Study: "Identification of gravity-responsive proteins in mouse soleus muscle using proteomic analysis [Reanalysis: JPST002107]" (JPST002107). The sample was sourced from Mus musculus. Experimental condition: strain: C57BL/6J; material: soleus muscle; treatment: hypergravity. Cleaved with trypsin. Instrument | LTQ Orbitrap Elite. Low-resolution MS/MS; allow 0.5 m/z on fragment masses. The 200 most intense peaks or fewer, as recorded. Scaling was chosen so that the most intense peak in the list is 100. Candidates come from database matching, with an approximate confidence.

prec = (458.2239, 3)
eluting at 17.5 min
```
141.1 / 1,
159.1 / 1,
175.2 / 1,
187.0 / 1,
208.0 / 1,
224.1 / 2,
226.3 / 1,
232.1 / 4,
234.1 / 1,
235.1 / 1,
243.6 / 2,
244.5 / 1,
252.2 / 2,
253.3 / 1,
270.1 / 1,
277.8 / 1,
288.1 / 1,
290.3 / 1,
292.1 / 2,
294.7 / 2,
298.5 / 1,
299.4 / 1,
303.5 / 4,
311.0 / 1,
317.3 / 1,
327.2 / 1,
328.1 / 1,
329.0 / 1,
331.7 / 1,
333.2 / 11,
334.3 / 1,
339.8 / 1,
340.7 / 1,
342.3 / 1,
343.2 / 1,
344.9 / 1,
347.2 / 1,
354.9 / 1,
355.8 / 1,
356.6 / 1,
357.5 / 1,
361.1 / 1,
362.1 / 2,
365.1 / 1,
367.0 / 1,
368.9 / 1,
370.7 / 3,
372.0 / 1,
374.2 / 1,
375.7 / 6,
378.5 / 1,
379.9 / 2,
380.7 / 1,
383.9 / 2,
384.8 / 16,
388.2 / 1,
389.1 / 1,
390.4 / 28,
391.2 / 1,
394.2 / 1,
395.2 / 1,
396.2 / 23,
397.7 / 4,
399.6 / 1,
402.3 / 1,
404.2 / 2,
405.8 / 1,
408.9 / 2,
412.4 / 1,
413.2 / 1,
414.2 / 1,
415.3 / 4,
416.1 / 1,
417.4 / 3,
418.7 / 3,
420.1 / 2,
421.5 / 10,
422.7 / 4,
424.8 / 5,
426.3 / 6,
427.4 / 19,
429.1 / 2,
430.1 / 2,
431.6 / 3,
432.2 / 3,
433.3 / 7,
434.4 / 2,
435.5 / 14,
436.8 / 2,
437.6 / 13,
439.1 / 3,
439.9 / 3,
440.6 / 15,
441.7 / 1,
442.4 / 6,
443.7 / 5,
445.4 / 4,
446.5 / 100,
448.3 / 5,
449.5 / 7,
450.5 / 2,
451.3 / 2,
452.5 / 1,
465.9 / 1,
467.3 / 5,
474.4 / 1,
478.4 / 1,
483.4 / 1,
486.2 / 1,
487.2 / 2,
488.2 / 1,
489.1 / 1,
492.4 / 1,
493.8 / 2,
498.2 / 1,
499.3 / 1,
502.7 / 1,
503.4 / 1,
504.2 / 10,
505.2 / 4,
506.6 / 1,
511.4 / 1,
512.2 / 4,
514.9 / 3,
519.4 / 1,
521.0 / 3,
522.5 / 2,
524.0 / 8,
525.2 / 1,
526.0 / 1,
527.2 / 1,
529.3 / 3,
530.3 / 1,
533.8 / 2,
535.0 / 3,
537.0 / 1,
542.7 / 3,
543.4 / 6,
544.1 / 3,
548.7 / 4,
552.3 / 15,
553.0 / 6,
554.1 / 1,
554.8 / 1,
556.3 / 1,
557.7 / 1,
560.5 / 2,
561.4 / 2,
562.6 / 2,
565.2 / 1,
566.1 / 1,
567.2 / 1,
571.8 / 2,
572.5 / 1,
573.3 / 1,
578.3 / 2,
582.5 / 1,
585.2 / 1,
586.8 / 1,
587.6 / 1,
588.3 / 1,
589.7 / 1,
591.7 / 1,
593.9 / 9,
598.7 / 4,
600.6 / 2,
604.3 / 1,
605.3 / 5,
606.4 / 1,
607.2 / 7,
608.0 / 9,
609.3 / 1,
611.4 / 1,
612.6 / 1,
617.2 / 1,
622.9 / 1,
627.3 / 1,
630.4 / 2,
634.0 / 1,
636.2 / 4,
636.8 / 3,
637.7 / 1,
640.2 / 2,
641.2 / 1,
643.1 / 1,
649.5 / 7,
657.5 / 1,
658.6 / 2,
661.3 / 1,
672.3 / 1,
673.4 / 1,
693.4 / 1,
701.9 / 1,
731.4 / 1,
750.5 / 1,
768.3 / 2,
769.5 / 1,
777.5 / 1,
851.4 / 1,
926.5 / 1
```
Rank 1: GET[Dehydrated]GLRGDTGNTGR
Match confidence: 80%
Alternatives: GE[Dehydrated]TGLRGDTGNTGR [5%]; another sequence or form [15%]
The site of the modification is ambiguous.
Organism: Mus musculus
Measured neutral mass: 1371.650 Da
Annotated peaks, assuming the first:
| m/z | ion |
|---|---|
| 232.1 | y2 |
| 333.2 | y3 |
| 384.8 | b8++ |
| 396.2 | y12+++ |
| 435.5 | b9++ |
| 467.3 | y9++ |
| 504.2 | y5 |
| 505.2 | y5 13C |
| 524.0 | y10++ |
| 552.3 | y11++ |
| 593.9 | y12++ |
| 605.3 | y6 |
| 606.4 | y6 13C |